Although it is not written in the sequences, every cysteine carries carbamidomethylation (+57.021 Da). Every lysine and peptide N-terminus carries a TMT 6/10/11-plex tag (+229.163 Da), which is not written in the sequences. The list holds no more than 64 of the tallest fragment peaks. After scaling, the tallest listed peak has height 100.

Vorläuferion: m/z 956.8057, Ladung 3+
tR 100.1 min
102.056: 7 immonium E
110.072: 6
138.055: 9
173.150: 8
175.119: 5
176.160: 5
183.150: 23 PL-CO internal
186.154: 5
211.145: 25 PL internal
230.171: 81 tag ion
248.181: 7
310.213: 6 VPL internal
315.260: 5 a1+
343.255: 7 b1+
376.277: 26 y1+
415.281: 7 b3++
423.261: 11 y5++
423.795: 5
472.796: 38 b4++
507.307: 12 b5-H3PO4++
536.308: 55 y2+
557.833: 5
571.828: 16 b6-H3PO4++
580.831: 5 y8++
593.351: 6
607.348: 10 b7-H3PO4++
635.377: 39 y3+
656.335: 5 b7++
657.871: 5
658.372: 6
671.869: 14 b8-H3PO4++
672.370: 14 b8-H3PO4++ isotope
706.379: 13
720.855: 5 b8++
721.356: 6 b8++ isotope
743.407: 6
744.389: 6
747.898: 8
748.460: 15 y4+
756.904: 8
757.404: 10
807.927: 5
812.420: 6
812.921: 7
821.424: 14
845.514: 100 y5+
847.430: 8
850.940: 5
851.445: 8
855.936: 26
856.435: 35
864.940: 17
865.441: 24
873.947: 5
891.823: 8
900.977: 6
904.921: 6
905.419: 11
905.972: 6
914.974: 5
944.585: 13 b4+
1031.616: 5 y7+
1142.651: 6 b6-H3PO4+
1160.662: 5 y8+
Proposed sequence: LKEDS(+79.97)EAES(+79.97)TESVPLVCK
P(correct): 65%
Lower-ranked matches: LKEDS(+79.97)EAEST(+79.97)ESVPLVCK (confidence 35%)
Protein match: Metabotropic glycine receptor (Gpr158, Q8C419) | Location: 861-878 | Organism: Mus musculus | Neutral mass: 2867.395 Da

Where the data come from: Material from Mus musculus was analysed. Enzyme: trypsin. Fragmentation | HCD.